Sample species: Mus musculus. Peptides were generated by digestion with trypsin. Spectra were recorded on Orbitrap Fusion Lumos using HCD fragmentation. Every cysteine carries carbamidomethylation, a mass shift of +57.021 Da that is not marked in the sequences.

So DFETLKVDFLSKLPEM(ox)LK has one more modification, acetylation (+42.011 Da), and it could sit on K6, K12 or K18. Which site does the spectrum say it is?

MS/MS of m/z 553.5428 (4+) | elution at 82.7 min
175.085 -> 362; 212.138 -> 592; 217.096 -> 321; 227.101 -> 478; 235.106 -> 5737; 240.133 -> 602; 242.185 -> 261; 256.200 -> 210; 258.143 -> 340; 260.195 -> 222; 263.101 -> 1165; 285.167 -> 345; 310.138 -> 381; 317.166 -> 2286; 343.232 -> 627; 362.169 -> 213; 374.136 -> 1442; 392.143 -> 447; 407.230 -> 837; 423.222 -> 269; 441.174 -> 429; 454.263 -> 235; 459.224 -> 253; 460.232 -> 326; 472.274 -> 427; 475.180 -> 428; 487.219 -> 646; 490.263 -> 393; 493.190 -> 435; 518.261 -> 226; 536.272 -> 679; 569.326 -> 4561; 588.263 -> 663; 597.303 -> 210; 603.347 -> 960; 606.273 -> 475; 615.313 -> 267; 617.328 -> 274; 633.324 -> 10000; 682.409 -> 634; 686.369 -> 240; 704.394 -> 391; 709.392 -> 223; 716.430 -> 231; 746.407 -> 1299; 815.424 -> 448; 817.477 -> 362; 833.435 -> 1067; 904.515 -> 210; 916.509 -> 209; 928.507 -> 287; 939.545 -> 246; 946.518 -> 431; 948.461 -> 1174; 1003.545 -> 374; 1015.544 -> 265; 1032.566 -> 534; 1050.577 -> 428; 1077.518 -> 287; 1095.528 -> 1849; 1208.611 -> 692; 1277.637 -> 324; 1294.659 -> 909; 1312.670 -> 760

Assigned site K12: DFETLKVDFLSK(ac)LPEM(ox)LK. When tested against b7 at 833.435, b8 at 948.461 and b9 at 1095.528, the placement at K12 holds and the placement at K6 does not. Ion(s) y5^2+ at 317.166, y5 at 633.324 and y6 at 746.407: match for K12, no match for K18.

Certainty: probable, 90%
Ion assignments:
int. PE 227.10
a2 235.11
int. SK(ac)-18 240.13
y2-18 242.19
int. SK(ac) 258.14
y2 260.20
b2 263.10
y5-64^2+ 285.17
y5^2+ 317.17
y3-64 343.23
int. VDF 362.17
b3-18 374.14
b3 392.14
y3 407.23
y4-64 472.27
b4-18 475.18
int. LPEM(ox) 487.22
int. KVDF 490.26
b4 493.19
y4-18 518.26
y4 536.27
y5-64 569.33
b5-18 588.26
b5 606.27
y5-18 615.31
y5 633.32
y6-64 682.41
y6 746.41
b7-18 815.42
b7 833.44
y7 916.51
y8-64 939.55
b8 948.46
y8 1003.55
b9-18 1077.52
b9 1095.53
b10 1208.61
b11-18 1277.64